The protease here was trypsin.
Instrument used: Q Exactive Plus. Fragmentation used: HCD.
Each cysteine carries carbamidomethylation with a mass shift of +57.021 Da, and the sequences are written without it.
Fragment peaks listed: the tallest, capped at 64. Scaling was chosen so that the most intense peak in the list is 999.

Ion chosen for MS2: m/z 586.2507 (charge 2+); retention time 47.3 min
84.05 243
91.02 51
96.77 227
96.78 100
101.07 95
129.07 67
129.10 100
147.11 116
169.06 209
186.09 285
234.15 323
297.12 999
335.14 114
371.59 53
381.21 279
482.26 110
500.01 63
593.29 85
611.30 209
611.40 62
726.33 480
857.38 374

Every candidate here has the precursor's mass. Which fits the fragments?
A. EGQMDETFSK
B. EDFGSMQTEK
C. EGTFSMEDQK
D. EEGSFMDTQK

A, i.e. EGQMDETFSK.

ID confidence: very high, 99%
Fragment matches: 297.12 b3-H2O, 726.33 y6, 857.38 y7, 234.15 y2, 186.09 internal GQ, 381.21 y3, 84.05 imm(E-H2O), 169.06 b2-H2O, 611.30 y5, 147.11 y1, 482.26 y4, 129.10 y1-H2O, 101.07 imm(Q), 593.29 y5-H2O